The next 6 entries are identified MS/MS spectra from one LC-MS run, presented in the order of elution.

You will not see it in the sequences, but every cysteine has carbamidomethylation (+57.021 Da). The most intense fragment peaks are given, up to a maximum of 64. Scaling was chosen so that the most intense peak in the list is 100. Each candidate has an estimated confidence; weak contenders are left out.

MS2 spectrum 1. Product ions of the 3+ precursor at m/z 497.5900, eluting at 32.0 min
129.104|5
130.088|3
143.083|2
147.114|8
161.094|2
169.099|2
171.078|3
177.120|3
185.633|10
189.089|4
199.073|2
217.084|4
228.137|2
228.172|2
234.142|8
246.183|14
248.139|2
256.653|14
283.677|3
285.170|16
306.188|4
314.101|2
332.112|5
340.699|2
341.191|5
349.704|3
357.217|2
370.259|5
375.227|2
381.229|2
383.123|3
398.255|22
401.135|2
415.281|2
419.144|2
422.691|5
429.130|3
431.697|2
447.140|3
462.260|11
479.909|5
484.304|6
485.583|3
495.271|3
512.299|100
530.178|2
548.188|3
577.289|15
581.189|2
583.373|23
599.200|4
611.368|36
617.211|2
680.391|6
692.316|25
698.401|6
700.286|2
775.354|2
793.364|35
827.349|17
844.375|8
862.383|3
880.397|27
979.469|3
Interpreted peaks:
| m/z | ion |
|---|---|
| 147.114 | y1 +K |
| 246.183 | y2 +V |
| 375.227 | y3 +E |
| 462.260 | y4 +S |
| 577.289 | y5 +D |
| 692.316 | y6 +D |
| 793.364 | y7 +T |
| 880.397 | y8 +S |
| 979.469 | y9 +V |
| 285.170 | b2 +RQ |
| 398.255 | b3 +I |
| 512.299 | b4 +N |
| 256.653 | b4++ |
| 611.368 | b5 +V |
| 306.188 | b5++ |
| 698.401 | b6 +S |
| 349.704 | b6++ |
| 129.104 | y1-H2O |
| 130.088 | y1-NH3 |
| 228.172 | y2-H2O |
| 357.217 | y3-H2O |
| 775.354 | y7-H2O |
| 862.383 | y8-H2O |
| 431.697 | y8-H2O++ |
| 381.229 | b3-NH3 |
| 495.271 | b4-NH3 |
| 248.139 | b4-NH3++ |
| 680.391 | b6-H2O |
| 340.699 | b6-H2O++ |
| 341.191 | b6-NH3++ |
| 370.259 | a3 |
| 484.304 | a4 |
| 583.373 | a5 |
| 161.094 | int. ST-CO |
| 171.078 | int. ST-H2O |
| 189.089 | int. ST |
| 199.073 | int. TD-H2O |
| 217.084 | int. TD |
| 228.137 | int. IN |
| 314.101 | int. TDD-H2O |
| 332.112 | int. TDD |
| 419.144 | int. STDD |
| 447.140 | int. DDSE |
Sequences that fit: {"RQINVSTDDSEVK": "99%"}
From protein: U4/U6 small nuclear ribonucleoprotein Prp4 (PRPF4, O43172)

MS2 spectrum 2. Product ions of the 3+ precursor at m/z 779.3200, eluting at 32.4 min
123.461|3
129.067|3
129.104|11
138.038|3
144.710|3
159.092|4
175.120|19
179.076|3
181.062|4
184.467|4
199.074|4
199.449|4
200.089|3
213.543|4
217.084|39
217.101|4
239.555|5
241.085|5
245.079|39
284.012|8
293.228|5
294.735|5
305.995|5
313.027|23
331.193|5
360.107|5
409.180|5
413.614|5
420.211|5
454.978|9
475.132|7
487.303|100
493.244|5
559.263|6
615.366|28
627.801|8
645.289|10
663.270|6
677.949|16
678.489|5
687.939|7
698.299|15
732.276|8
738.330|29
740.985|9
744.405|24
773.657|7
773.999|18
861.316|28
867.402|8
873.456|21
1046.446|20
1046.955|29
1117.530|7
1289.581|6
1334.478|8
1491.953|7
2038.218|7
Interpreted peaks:
| m/z | ion |
|---|---|
| 175.120 | y1 +R |
| 487.303 | y4 +PSK |
| 615.366 | y5 +Q |
| 744.405 | y6 +E |
| 873.456 | y7 +E |
| 1117.530 | y9 +DE |
| 559.263 | y9++ |
| 1289.581 | y11 +GD |
| 645.289 | y11++ |
| 738.330 | y12++ +W |
| 1046.446 | y17++ |
| 740.985 | y18+++ +E |
| 245.079 | b2 +DE |
| 360.107 | b3 +D |
| 475.132 | b4 +D |
| 732.276 | b6 +EK |
| 861.316 | b7 +E |
| 1334.478 | b11 |
| 217.084 | a2 |
| 773.657 | p-NH3+++ |
| 159.092 | imm. W |
| 773.999 | p-NH3+++ M+1 |
| 1046.955 | y17++ M+1 |
Sequences that fit: {"DEDDEKEWGDDEEEQPSKR": "99%"}
From protein: Spliceosome associated factor 3, U4/U6 recycling protein (SART3, Q15020)

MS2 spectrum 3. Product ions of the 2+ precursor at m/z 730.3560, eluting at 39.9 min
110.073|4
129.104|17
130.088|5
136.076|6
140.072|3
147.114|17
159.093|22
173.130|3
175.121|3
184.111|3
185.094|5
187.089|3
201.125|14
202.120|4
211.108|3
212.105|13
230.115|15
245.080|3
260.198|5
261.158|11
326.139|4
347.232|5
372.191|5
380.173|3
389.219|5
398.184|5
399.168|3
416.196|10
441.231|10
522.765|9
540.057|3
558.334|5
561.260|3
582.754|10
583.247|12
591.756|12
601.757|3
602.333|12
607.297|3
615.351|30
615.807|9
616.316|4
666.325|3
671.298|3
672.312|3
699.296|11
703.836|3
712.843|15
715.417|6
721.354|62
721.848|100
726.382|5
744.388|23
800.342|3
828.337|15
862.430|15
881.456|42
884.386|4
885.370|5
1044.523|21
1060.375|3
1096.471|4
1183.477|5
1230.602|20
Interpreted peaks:
| m/z | ion |
|---|---|
| 147.114 | y1 +K |
| 260.198 | y2 +L |
| 347.232 | y3 +S |
| 558.334 | y5 +PN |
| 615.351 | y6 +G |
| 744.388 | y7 +E |
| 881.456 | y8 +H |
| 441.231 | y8++ |
| 1044.523 | y9 +Y |
| 522.765 | y9++ |
| 1230.602 | y10 +W |
| 615.807 | y10++ |
| 666.325 | y11++ +T |
| 230.115 | b2 +QT |
| 416.196 | b3 +W |
| 129.104 | y1-H2O |
| 130.088 | y1-NH3 |
| 726.382 | y7-H2O |
| 607.297 | y10-NH3++ |
| 212.105 | b2-H2O |
| 398.184 | b3-H2O |
| 399.168 | b3-NH3 |
| 699.296 | b5-NH3 |
| 828.337 | b6-NH3 |
| 884.386 | b7-H2O |
| 885.370 | b7-NH3 |
| 591.756 | b10-H2O++ |
| 202.120 | a2 |
| 721.354 | p-H2O++ |
| 721.848 | p-NH3++ |
| 173.130 | int. SL-CO |
| 201.125 | int. SL |
| 110.073 | imm. H |
| 136.076 | imm. Y |
| 159.093 | imm. W |
Sequences that fit: {"QTWYHEGPNSLK": "99%"}
From protein: U4/U6 small nuclear ribonucleoprotein Prp4 (PRPF4, O43172)

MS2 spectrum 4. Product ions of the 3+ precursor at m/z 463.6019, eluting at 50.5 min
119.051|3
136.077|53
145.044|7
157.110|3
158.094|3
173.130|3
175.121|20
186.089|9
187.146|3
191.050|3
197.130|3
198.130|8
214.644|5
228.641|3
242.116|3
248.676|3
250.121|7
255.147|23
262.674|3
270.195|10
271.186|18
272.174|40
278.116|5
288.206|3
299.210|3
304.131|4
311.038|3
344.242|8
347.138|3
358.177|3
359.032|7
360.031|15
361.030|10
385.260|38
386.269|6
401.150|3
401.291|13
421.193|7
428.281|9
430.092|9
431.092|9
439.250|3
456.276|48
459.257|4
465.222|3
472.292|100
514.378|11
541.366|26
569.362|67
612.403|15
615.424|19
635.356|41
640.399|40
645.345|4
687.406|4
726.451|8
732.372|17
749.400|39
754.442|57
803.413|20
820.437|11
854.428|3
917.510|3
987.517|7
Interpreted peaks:
| m/z | ion |
|---|---|
| 175.121 | y1 +R |
| 272.174 | y2 +P |
| 385.260 | y3 +L |
| 472.292 | y4 +S |
| 635.356 | y5 +Y |
| 749.400 | y6 +N |
| 820.437 | y7 +A |
| 270.195 | b2 +RL |
| 456.276 | b3 +W |
| 228.641 | b3++ |
| 569.362 | b4 +I |
| 640.399 | b5 +A |
| 754.442 | b6 +N |
| 917.510 | b7 +Y |
| 459.257 | b7++ |
| 157.110 | y1-H2O |
| 158.094 | y1-NH3 |
| 255.147 | y2-NH3 |
| 732.372 | y6-NH3 |
| 803.413 | y7-NH3 |
| 439.250 | b3-NH3 |
| 987.517 | b8-NH3 |
| 428.281 | a3 |
| 541.366 | a4 |
| 612.403 | a5 |
| 726.451 | a6 |
| 186.089 | int. AN |
| 250.121 | int. NY-CO |
| 278.116 | int. NY |
| 136.077 | imm. Y |
Sequences that fit: {"RLWIANYSLPR": "99%"}
From protein: U4/U6 small nuclear ribonucleoprotein Prp4 (PRPF4, O43172)

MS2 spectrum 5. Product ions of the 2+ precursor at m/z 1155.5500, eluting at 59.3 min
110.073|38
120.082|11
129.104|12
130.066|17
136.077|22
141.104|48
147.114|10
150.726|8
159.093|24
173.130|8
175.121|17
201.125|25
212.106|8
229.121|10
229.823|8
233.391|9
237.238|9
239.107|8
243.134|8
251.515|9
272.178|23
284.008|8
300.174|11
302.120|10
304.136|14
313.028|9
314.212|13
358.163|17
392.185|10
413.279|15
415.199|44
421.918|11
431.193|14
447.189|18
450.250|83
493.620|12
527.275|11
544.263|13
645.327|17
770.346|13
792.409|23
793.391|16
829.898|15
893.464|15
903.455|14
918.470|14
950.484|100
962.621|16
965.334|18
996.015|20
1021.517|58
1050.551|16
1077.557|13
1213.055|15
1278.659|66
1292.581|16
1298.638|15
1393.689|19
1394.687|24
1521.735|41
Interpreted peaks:
| m/z | ion |
|---|---|
| 175.121 | y1 +R |
| 450.250 | y4 +AFG |
| 792.409 | y8 |
| 893.464 | y9 +T |
| 950.484 | y10 +G |
| 1021.517 | y11 +A |
| 1278.659 | y14 +GSL |
| 1393.689 | y15 +D |
| 1521.735 | y16 +Q |
| 829.898 | y17++ +H |
| 903.455 | y18++ +F |
| 173.130 | int. SL-CO |
| 201.125 | int. SL |
| 229.121 | int. DI |
| 110.073 | imm. H |
| 120.082 | imm. F |
| 136.077 | imm. Y |
| 1394.687 | y15 M+1 |
Sequences that fit: {"[Acetyl]-YDIAFHQDGSLAGTGGLDAFGR": "90%"}
From protein: U4/U6 small nuclear ribonucleoprotein Prp4 (PRPF4, O43172)

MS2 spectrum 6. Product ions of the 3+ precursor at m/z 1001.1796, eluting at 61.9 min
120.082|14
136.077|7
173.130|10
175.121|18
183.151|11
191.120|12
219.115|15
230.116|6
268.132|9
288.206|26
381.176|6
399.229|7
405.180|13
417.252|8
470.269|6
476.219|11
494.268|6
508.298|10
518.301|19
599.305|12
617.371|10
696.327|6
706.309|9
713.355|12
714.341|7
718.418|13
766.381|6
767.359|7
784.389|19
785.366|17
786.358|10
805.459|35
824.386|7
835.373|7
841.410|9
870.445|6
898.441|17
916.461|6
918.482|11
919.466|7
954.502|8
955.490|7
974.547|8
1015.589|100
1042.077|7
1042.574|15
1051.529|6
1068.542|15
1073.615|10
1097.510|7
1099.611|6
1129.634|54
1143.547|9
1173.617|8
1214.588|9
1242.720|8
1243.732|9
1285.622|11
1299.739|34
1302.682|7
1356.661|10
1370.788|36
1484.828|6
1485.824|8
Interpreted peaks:
| m/z | ion |
|---|---|
| 175.121 | y1 +R |
| 288.206 | y2 +L |
| 417.252 | y3 +E |
| 518.301 | y4 +T |
| 617.371 | y5 +V |
| 718.418 | y6 +T |
| 805.459 | y7 +S |
| 1015.589 | y9 +PI |
| 508.298 | y9++ |
| 1129.634 | y10 +N |
| 1242.720 | y11 +L |
| 1299.739 | y12 +G |
| 1370.788 | y13 +A |
| 1484.828 | y14 +N |
| 1042.077 | y20++ |
| 399.229 | int. IPST |
| 470.269 | int. PSTLA |
| 120.082 | imm. F |
| 1042.574 | y20++ M+1 |
| 1243.732 | y11 M+1 |
| 1485.824 | y14 M+1 |
Sequences that fit: {"[Acetyl]-FADAMEVIPSTLAENAGLNPISTVTELR": "90%"}
From protein: T-complex protein 1 subunit delta (CCT4, P50991)

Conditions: Sample species: Homo sapiens. Tandem mass spectra were obtained by HCD.